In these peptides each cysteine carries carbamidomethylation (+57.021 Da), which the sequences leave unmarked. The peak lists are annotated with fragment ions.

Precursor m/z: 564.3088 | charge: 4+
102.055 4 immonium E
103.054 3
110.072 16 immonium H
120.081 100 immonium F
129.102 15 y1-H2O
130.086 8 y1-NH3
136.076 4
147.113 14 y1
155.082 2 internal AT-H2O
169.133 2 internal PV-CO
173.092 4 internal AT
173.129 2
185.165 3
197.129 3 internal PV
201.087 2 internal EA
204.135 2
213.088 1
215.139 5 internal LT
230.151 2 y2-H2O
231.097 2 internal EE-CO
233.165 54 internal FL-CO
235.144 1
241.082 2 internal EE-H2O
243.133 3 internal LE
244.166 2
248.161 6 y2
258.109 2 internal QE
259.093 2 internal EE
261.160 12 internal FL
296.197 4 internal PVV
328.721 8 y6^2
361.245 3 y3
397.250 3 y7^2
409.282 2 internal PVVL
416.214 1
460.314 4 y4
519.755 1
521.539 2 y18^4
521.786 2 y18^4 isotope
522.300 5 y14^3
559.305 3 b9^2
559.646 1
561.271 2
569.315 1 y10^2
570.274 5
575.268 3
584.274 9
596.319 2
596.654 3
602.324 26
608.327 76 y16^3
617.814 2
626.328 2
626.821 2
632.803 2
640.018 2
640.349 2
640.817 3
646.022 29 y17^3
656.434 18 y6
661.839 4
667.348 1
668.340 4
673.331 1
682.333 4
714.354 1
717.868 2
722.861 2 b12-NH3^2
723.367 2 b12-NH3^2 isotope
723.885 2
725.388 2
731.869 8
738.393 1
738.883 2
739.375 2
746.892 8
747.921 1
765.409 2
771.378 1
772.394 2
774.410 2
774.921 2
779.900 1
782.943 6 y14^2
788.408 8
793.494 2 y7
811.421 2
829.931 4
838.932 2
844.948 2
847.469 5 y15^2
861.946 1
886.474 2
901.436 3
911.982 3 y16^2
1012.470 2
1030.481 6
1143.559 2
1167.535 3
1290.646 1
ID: (+43.01)-KFLEEATRVSQEHPVVLTK, probability 0.95
Modifications: carbamylation on the N-terminus
Formula: C100H164N28O31
Mass error: -2.5 ppm
From protein: Carbamoyl-phosphate synthase [ammonia], mitochondrial (CPS1, P31327)
Residues: 1150-1168
Order not shown by the fragments: A6-V9, S10-E12, P14-V15

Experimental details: Organism(s): Homo sapiens. Enzyme used for proteolysis: trypsin. Fragmentation by HCD.